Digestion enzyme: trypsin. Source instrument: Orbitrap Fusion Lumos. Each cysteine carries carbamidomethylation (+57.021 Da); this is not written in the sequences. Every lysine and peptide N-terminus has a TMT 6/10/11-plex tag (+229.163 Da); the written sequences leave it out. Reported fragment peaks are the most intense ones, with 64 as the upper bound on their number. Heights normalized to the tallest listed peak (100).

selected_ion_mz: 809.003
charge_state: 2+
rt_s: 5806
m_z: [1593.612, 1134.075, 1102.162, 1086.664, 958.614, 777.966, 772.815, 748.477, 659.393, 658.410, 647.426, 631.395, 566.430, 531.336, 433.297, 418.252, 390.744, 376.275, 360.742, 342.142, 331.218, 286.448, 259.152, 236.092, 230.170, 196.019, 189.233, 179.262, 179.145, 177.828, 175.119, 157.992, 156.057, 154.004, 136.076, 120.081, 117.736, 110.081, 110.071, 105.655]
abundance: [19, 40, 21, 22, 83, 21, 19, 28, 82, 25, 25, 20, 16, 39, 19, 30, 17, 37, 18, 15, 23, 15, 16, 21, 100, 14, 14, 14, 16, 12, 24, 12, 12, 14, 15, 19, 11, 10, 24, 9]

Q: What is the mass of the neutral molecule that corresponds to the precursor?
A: By the relation M = (m/z − 1.00728) × 2, M is 1615.991 Da.

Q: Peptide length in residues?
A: Residues: 11.

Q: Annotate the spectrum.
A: y(1) +K = 376.275, y(2) +G = 433.297, y(4) +TL = 647.426, y(5) +T = 748.477, y(7) +PI = 958.614, y(8) +Q = 1086.664, b(1) +T = 331.218, b(2) +S = 418.252, b(3) +L = 531.336, b(4) +Q = 659.393, a(4) = 631.395, whole tag = 230.170

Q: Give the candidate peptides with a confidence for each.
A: TSLQPITTLGK, probability 99%

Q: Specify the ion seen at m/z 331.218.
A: m/z 331.218 corresponds to b(1), i.e. the first residue (T), charge 1+.